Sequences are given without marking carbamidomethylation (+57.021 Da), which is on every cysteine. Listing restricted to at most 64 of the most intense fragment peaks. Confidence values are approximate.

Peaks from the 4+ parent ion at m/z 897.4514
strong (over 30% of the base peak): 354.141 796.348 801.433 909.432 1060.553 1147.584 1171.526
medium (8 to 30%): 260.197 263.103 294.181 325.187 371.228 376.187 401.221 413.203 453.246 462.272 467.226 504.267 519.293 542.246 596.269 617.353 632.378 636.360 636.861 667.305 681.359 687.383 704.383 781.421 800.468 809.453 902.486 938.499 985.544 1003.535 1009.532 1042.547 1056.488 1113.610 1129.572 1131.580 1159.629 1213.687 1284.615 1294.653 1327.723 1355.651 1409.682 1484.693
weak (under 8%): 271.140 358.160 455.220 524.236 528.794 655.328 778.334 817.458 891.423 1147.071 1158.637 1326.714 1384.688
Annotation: 260.197 y(2) +IK | 504.267 y(4) +DE | 617.353 y(5) +I | 704.383 y(6) +S | 801.433 y(7) +P | 401.221 y(7)^2+ | 902.486 y(8) +T | 1003.535 y(9) +T | 1060.553 y(10) +G | 1147.584 y(11) +S | 1294.653 y(12) +F | 1409.682 y(13) +D | 354.141 b(3) +THD | 467.226 b(4) +I | 596.269 b(5) +E | 667.305 b(6) +A | 796.348 b(7) +E | 909.432 b(8) +I | 455.220 b(8)^2+ | 1171.526 b(10) +FD | 1284.615 b(11) +L | 1355.651 b(12) +A | 1484.693 b(13) +E | 1147.071 b(20)^2+ | 371.228 y(3)-H2O | 1042.547 y(10)-H2O | 1129.572 y(11)-H2O | 778.334 b(7)-H2O | 891.423 b(8)-H2O | 1384.688 b(25)-H2O^2+ | 263.103 internal-FD | 325.187 internal-PLN | 358.160 internal-DIE | 376.187 internal-IFD | 413.203 internal-PSID | 453.246 internal-PLNQ | 542.246 internal-PSIDE | 655.328 internal-PSIDEI | 681.359 internal-PLNQLD
Assignment: THDIEAEIFDLAEKPLNQLDFSGTTPSIDEIK, probability 99%
Share of listed intensity explained: 73%
Cleavages seen: 21 of 31
Order not fixed by the main ion series: T1-D3, F9-D10, K14-L19, D29-E30, I31-K32

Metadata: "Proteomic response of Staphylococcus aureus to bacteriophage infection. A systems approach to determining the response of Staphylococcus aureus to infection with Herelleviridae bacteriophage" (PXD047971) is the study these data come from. Species sampled: Staphylococcus aureus. Recorded for this sample: strain: SA191REV (sequence type 239); material: cells; medium: LB. Digested with trypsin. The peptides were measured on Q Exactive HF.